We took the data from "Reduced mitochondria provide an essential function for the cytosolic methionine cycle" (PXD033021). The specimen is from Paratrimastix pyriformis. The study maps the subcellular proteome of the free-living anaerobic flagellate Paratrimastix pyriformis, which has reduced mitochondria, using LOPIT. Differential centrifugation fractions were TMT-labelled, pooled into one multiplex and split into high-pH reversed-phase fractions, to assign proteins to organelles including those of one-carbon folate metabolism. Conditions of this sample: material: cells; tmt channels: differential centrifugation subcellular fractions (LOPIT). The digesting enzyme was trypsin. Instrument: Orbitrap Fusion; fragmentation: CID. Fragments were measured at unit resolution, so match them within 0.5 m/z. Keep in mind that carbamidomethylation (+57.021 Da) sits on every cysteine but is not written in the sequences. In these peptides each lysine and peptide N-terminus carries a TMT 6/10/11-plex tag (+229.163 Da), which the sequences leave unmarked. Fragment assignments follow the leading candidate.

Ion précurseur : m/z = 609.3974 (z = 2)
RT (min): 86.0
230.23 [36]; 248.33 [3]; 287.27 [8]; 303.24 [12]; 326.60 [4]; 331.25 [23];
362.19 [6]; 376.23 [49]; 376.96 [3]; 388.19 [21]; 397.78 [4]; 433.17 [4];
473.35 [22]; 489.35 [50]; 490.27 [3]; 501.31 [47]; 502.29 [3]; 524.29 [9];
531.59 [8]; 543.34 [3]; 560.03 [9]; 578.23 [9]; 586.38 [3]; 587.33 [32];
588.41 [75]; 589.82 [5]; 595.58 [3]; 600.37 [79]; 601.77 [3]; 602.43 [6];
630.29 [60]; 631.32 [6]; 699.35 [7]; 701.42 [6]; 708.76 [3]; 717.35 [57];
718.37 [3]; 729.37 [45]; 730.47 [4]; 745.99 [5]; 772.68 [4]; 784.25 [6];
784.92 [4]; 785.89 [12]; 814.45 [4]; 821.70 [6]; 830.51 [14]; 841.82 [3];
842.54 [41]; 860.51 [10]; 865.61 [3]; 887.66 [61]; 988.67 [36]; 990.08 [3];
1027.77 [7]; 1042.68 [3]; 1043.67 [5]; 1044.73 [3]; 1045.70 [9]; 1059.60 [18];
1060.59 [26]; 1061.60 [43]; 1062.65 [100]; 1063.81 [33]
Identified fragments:
- a1, 303.24
- b1, 331.25
- y1, 376.23
- b2, 388.19
- a3, 473.35
- y2, 489.35
- y2 isotope, 490.27
- b3, 501.31
- b3 isotope, 502.29
- y3, 588.41
- precursor-H2O++, 600.37
- b4, 630.29
- b4 isotope, 631.32
- y4-H2O, 699.35
- a5, 701.42
- y4, 717.35
- y4 isotope, 718.37
- b5, 729.37
- b5 isotope, 730.47
- a6, 814.45
- y5, 830.51
- b6, 842.54
- y6, 887.66
Proposed peptides:
1. TGIEVLK | confident
Modifications: only the fixed ones | Formula: C50[13C]8H102N10[15N]2O15 | Calculated mass: 1216.7797 Da | Precursor error: +0.5 ppm | Intensity explained: 58% | Bond coverage: 6 of 6 | Source protein: phosphoenolpyruvate carboxykinase (GTP) (PAPYR_1883, A0ABQ8UUK3) | Organism: Paratrimastix pyriformis | Residues whose order the peaks leave open: none